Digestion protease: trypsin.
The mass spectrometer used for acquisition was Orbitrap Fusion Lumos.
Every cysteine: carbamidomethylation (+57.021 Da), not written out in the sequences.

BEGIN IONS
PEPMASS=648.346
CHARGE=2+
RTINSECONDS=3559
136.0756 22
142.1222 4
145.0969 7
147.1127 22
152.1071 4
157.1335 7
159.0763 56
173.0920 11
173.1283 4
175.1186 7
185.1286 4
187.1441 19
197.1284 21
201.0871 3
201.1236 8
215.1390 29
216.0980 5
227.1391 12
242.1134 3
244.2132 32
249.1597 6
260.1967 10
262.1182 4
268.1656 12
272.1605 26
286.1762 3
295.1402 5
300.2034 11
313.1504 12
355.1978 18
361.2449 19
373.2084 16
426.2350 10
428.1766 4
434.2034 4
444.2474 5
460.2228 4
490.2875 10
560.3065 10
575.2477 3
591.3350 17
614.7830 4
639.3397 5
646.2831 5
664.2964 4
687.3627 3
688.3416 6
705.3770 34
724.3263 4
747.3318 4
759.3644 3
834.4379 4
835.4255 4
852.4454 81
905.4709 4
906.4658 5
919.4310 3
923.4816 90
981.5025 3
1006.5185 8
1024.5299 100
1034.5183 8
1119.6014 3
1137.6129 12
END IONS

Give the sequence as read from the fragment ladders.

A precursor at m/z 648.346 with charge 2+ means a neutral mass of 1294.677 Da.

y-ion series, C-terminus onward, starting at 19.018 (water plus a proton):
y1 147.1127: +128.0949 = K
y2 260.1967: +113.0840 = L/I
y3 361.2449: +101.0482 = T
y4 490.2875: +129.0426 = E
y5 591.3350: +101.0475 = T
y6 705.3770: +114.0420 = N
y7 852.4454: +147.0684 = F
y8 923.4816: +71.0362 = A
y9 1024.5299: +101.0483 = T
y10 1137.6129: +113.0830 = L/I
Gap between the last y ion and the whole peptide (MH+): 158.07 = perhaps A + S, or G + T (order unknown)

Stepping through the b ions from the N-terminus, beginning from a proton (1.007):
b2 159.0763: +158.0690 = perhaps A + S, or G + T (order unknown)
b3 272.1605: +113.0842 = L/I
b4 373.2084: +101.0479 = T
b5 444.2474: +71.0390 = A

Putting the steps together: [158.0690]LTAFNTETLK. This is not a full sequence. Mass does not tell L from I, so L stands for either.

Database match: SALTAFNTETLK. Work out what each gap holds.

158.0690: SA, 158.069 by calculation
The whole peptide comes to 1294.677 Da, against 1294.677 measured.

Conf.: confident, 99%
Fragment assignments: int TA-CO = 145.0969; y1 = 147.1127; int AL-CO = 157.1335; b2 = 159.0763; int TA = 173.0920; int AL = 185.1286; int LT-CO = 187.1441; int LT-H2O = 197.1284; int LT = 215.1390; int NT = 216.0980; y2 = 260.1967; int FN = 262.1182; int ALT-H2O = 268.1656; b3 = 272.1605; int ALT = 286.1762; b4-H2O = 355.1978; y3 = 361.2449; b4 = 373.2084; b5-H2O = 426.2350; int TAFN = 434.2034; b5 = 444.2474; y4 = 490.2875; y10-H2O++ = 560.3065; y5 = 591.3350; precursor-H2O++ = 639.3397; y6-H2O = 687.3627; y6 = 705.3770; y7-H2O = 834.4379; y7-NH3 = 835.4255; y7 = 852.4454; y8-H2O = 905.4709; y8 = 923.4816; y9-H2O = 1006.5185; y9 = 1024.5299; y10-H2O = 1119.6014; y10 = 1137.6129